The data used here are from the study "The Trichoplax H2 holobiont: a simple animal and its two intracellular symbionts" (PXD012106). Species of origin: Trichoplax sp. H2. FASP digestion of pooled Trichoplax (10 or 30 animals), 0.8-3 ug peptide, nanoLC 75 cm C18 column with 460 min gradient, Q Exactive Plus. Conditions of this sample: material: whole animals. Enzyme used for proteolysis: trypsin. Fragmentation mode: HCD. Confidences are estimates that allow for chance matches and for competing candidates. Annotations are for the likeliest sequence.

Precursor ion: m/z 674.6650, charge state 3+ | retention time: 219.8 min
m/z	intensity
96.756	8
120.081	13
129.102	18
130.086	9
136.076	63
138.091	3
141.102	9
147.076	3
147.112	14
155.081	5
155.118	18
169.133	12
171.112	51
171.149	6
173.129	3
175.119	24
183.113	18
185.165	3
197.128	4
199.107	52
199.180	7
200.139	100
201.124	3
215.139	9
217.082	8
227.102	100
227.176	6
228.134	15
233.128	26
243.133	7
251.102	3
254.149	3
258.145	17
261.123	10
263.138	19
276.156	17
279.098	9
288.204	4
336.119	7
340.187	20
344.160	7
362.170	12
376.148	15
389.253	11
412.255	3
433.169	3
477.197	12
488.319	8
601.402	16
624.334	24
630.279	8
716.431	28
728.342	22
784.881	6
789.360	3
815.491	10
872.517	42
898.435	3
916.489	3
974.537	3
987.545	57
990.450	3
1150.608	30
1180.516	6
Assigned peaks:
y1: 147.112
y2: 276.156
y8: 990.450
y11^2+: 630.279
y13^2+: 728.342
y14^2+: 784.881
b2: 228.134
y1-H2O: 129.102
y1-NH3: 130.086
y2-H2O: 258.145
a2: 200.139
int. PVG: 254.149
int. LPE: 340.187
immonium Y: 136.076
Match: NLPEIPVGPDHADYLDEK
Estimated confidence: probable
Runners-up: none
Calculated monoisotopic mass: 2020.9742 Da
Matched intensity: 30%
Cleavages seen: 7 of 17
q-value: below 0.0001
Neutral mass: 2020.973 Da
Residues the ladder does not order: N1-L2, P3-E4, P6-V7, G8-D10, H11-D16
Probable second peptide in the scan: TPYDGVDLVTIR (2+), giving y1 175.119, b2 199.107, y2 288.204, b3 362.170, b4 477.197, y4 488.319, y5 601.402, y6 716.431, y7 815.491, y8 872.517, y9 987.545, y10 1150.608